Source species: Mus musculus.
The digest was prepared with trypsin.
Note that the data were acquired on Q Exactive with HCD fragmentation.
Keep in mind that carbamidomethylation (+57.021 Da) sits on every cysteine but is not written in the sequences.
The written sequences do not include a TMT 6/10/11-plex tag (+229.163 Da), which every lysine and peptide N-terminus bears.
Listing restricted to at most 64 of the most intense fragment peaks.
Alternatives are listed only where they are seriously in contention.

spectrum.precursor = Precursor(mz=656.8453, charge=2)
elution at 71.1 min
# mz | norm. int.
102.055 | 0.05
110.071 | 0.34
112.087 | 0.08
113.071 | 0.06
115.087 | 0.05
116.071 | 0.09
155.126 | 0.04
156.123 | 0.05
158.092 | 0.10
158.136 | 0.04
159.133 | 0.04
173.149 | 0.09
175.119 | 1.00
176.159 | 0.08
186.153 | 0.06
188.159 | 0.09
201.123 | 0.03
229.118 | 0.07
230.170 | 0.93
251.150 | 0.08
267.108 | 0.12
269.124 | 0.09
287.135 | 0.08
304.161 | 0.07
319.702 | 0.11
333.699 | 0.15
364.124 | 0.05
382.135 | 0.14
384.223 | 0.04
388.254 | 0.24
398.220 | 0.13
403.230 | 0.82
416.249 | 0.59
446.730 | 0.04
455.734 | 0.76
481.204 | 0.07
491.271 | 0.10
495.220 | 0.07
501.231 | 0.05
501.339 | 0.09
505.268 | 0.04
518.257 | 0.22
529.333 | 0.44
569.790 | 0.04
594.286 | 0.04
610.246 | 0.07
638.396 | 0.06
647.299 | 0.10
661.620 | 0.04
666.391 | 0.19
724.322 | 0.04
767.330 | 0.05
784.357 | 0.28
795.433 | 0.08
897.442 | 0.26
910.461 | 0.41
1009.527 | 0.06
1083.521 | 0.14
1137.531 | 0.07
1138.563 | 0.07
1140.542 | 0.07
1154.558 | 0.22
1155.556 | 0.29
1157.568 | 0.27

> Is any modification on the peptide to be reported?
No reportable modification.

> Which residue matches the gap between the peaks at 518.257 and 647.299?
They sit 129.042 apart, and that matches glutamate (E) (residue mass 129.043).

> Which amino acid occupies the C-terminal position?
Arginine, i.e. R.

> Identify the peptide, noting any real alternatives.
WIHEDVER
P(correct): 0.99

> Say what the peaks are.
m/z 175.119: y1
m/z 230.170: cleaved tag
m/z 403.230: y3
m/z 455.734: b5^2
m/z 416.249: b1
m/z 529.333: b2
m/z 910.461: b5
m/z 110.071: immonium H
m/z 784.357: y6
m/z 897.442: y7
m/z 388.254: a1
m/z 518.257: y4
m/z 666.391: b3
m/z 382.135: internal HED
m/z 398.220: b4^2
m/z 267.108: internal HE
m/z 158.092: y1-NH3
m/z 647.299: y5
m/z 501.339: a2
m/z 251.150: internal IH
m/z 795.433: b4
m/z 287.135: y2-NH3
m/z 112.087: immonium R-NH3
m/z 481.204: internal HEDV
m/z 229.118: internal VE
m/z 304.161: y2
m/z 495.220: internal IHED
m/z 1138.563: b7
m/z 1009.527: b6
m/z 638.396: a3
m/z 364.124: internal HED-H2O
m/z 767.330: y6-NH3
m/z 501.231: y4-NH3
m/z 102.055: immonium E
m/z 505.268: b6^2
m/z 569.790: b7^2
m/z 446.730: b5-H2O^2
m/z 201.123: internal VE-CO